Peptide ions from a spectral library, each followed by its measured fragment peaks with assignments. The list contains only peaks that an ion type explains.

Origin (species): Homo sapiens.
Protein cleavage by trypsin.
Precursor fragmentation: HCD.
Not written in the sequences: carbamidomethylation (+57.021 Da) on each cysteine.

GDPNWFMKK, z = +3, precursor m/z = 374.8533
* 120.081 -> 70 <immonium F>
* 129.102 -> 100 <y1-H2O>
* 130.086 -> 32 <y1-NH3>
* 145.061 -> 70 <a2>
* 147.113 -> 45 <y1>
* 159.092 -> 15 <immonium W>
* 173.056 -> 81 <b2>
* 257.197 -> 12 <y2-H2O>
* 275.208 -> 37 <y2>
* 317.502 -> 35 <y7(3+)>
* 398.181 -> 26 <PNW internal>
* 406.249 -> 28 <y3>
* 427.224 -> 10 <y6(2+)>
* 448.197 -> 24 <NWF internal>
* 467.239 -> 13 <y7-NH3(2+)>
* 475.750 -> 47 <y7(2+)>
* 545.248 -> 14 <PNWF internal>
* 553.317 -> 35 <y4>
* 739.394 -> 42 <y5>
* 836.418 -> 11 <y6-NH3>
* 853.438 -> 48 <y6>
P(correct): 0.99

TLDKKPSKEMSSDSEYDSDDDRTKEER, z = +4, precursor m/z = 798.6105
* 175.119 -> 18 <y1>
* 187.144 -> 100 <a2>
* 215.138 -> 30 <b2>
* 244.128 -> 35 <DK internal>
* 257.197 -> 8 <KK internal>
* 304.160 -> 51 <y2>
* 330.164 -> 23 <b3>
* 409.727 -> 22 <y6(2+)>
* 449.770 -> 12 <b8(2+)>
* 467.240 -> 61 <y7(2+)>
* 505.285 -> 13 <b9-H2O(2+)>
* 514.292 -> 22 <b9(2+)>
* 524.751 -> 22 <y8(2+)>
* 579.813 -> 37 <b10(2+)>
* 586.354 -> 23 <b5>
* 623.328 -> 20 <b11(2+)>
* 625.782 -> 41 <y10(2+)>
* 666.842 -> 10 <b12(2+)>
* 683.295 -> 8 <y11(2+)>
* 724.359 -> 22 <b13(2+)>
* 745.075 -> 11 <y25(4+)>
* 745.328 -> 19 <y25(4+) 13C>
* 764.826 -> 20 <y12(2+)>
* 773.349 -> 10 <y26(4+)>
* 794.104 -> 18 <prec-H2O(4+)>
* 794.359 -> 47 <prec-NH3(4+)>
* 794.607 -> 37 <prec-NH3(4+) 13C>
* 832.392 -> 10 <b15(2+)>
* 869.364 -> 30 <y22(3+)>
* 872.861 -> 34 <y14(2+)>
* 912.060 -> 25 <y23(3+)>
* 930.376 -> 18 <y15(2+)>
* 963.427 -> 10 <b25(3+)>
* 971.437 -> 10 <b17(2+)>
* 973.892 -> 33 <y16(2+)>
* 993.101 -> 24 <y25(3+)>
* 1017.409 -> 42 <y17(2+)>
* 1082.929 -> 24 <y18(2+)>
* 1147.447 -> 10 <y19(2+)>
P(correct): 0.99

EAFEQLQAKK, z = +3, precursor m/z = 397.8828
* 120.081 -> 100 <immonium F>
* 129.102 -> 27 <y1-H2O>
* 130.086 -> 11 <y1-NH3>
* 147.113 -> 17 <y1>
* 173.092 -> 5 <a2>
* 183.076 -> 13 <b2-H2O>
* 200.139 -> 10 <AK internal>
* 229.142 -> 3 <y4-NH3(2+)>
* 240.097 -> 14 <EQ-H2O internal>
* 242.149 -> 8 <QL internal>
* 249.123 -> 19 <FE-CO internal>
* 257.197 -> 4 <y2-H2O>
* 258.108 -> 3 <EQ internal>
* 275.207 -> 7 <y2>
* 277.118 -> 15 <FE internal>
* 294.197 -> 5 <y5(2+)>
* 313.188 -> 2 <LQA internal>
* 328.195 -> 3 <QAK internal>
* 328.234 -> 2 <y3-H2O>
* 330.145 -> 3 <b3-H2O>
* 331.188 -> 4 <y8(3+)>
* 346.244 -> 17 <y3>
* 349.713 -> 18 <y6-NH3(2+)>
* 358.227 -> 3 <y6(2+)>
* 370.208 -> 3 <QLQ internal>
* 405.175 -> 5 <FEQ internal>
* 413.742 -> 31 <y7-H2O(2+)>
* 422.747 -> 4 <y7(2+)>
* 456.291 -> 7 <y4-H2O>
* 457.276 -> 11 <y4-NH3>
* 474.303 -> 10 <y4>
* 496.282 -> 8 <y8(2+)>
* 587.387 -> 15 <y5>
* 698.416 -> 7 <y6-NH3>
* 715.445 -> 7 <y6>
* 826.479 -> 2 <y7-H2O>
* 844.488 -> 3 <y7>
P(correct): 0.99

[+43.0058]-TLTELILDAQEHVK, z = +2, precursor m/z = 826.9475
* 145.060 -> 10 <b1>
* 147.112 -> 5 <y1>
* 187.143 -> 13 <LT-CO internal>
* 197.127 -> 7 <LT-H2O internal>
* 199.179 -> 5 <LI-CO internal>
* 203.101 -> 4 <TE-CO internal>
* 209.138 -> 5 <HV-CO internal>
* 213.085 -> 6 <TE-H2O internal>
* 215.137 -> 12 <LT internal>
* 227.174 -> 4 <LI internal>
* 231.096 -> 22 <TE internal>
* 237.133 -> 12 <HV internal>
* 240.132 -> 56 <b2-H2O>
* 243.132 -> 5 <EL internal>
* 246.179 -> 7 <y2>
* 258.143 -> 13 <b2>
* 267.107 -> 5 <EH internal>
* 326.168 -> 14 <LTE-H2O internal>
* 331.195 -> 4 <a3>
* 341.179 -> 89 <b3-H2O>
* 344.179 -> 25 <LTE internal>
* 359.190 -> 24 <b3>
* 366.174 -> 6 <EHV internal>
* 383.237 -> 35 <y3>
* 457.262 -> 8 <LTEL internal>
* 466.201 -> 7 <AQEH internal>
* 470.221 -> 100 <b4-H2O>
* 488.231 -> 40 <b4>
* 494.268 -> 5 <y4-H2O>
* 512.278 -> 16 <y4>
* 601.314 -> 21 <b5>
* 623.308 -> 4 <y5-NH3>
* 640.336 -> 8 <y5>
* 711.373 -> 33 <y6>
* 921.474 -> 6 <y8-H2O>
* 939.482 -> 66 <y8>
* 1052.565 -> 43 <y9>
* 1165.648 -> 23 <y10>
* 1294.690 -> 12 <y11>
* 1395.737 -> 9 <y12>
P(correct): 0.99